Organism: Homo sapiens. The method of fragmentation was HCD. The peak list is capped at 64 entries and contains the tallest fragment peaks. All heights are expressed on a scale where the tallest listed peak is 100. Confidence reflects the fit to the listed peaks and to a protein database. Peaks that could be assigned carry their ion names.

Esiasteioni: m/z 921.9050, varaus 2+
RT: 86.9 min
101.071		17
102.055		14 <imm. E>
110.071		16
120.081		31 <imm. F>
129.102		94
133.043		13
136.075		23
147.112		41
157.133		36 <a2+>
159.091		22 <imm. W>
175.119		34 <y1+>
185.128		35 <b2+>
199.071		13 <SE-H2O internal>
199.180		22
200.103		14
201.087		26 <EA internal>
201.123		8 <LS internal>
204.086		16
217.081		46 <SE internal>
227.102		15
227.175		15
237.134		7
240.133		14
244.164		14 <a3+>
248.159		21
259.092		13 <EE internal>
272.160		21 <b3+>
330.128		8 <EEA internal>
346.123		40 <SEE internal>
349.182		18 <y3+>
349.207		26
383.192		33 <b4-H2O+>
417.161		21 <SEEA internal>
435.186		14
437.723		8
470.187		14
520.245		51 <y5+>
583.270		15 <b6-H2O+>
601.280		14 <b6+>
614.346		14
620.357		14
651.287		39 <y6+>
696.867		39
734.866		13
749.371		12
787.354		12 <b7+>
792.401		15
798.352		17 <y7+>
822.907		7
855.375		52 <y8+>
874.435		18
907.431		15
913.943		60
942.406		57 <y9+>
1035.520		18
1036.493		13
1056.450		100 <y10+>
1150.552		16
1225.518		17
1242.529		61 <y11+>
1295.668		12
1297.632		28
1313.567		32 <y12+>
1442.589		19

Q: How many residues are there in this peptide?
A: 17 amino acid residues.

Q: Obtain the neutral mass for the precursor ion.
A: Mass (neutral) 1841.795 Da, computed as (m/z − 1.00728) × 2.

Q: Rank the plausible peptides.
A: ALSEEAWNSGFMGNSSR
Confidence in the match: 99%